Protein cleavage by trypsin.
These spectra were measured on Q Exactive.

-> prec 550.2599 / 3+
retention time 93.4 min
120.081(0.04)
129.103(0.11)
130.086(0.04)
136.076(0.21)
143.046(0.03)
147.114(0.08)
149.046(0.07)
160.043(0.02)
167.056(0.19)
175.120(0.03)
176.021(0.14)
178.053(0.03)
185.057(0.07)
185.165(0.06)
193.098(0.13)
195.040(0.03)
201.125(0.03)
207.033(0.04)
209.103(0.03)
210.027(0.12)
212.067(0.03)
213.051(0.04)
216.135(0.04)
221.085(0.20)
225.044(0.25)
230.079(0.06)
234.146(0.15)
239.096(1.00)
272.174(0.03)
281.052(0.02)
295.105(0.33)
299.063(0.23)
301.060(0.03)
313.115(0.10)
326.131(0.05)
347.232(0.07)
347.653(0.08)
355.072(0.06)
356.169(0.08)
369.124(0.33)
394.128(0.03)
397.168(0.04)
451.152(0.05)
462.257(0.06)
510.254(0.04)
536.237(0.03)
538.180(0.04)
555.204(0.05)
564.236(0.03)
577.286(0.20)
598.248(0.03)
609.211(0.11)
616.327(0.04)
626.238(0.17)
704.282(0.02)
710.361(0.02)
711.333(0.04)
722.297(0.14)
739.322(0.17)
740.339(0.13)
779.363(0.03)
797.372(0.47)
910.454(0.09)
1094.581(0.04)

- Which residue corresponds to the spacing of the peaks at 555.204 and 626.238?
  The residue mass of alanine (A) is 71.037, which matches the gap of 71.034.

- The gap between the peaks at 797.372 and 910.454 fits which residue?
  Subtraction gives 113.082, which matches the residue mass of leucine or isoleucine (L/I) (113.084).

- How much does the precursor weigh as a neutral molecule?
  1647.758 Da = 3 × (m/z − 1.00728).

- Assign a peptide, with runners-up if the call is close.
  1. DNGMHALIGYDDLSK, probability 99%

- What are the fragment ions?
  129.103 y1-H2O
130.086 y1-NH3
136.076 Y immonium
147.114 y1
212.067 b2-H2O
213.051 b2-NH3
216.135 y2-H2O
230.079 b2
234.146 y2
326.131 internal GMH
347.232 y3
394.128 internal YDD
397.168 internal GMHA
451.152 internal GYDD
462.257 y4
538.180 b5-NH3
555.204 b5
577.286 y5
598.248 a6
609.211 b6-NH3
616.327 y11++
626.238 b6
710.361 y13++
711.333 a7
722.297 b7-NH3
739.322 b7
779.363 y7-H2O
797.372 y7
910.454 y8
1094.581 y10

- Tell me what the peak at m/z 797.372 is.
  At m/z 797.372 the ion is y7, which denotes the last 7 residues (GYDDLSK), charge 1+.

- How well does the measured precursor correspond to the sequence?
  We calculate m/z 550.2594, so the error is +1.0 ppm.

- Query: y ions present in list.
  y1, y2, y3, y4, y5, y7, y8, y10, y11 and y13.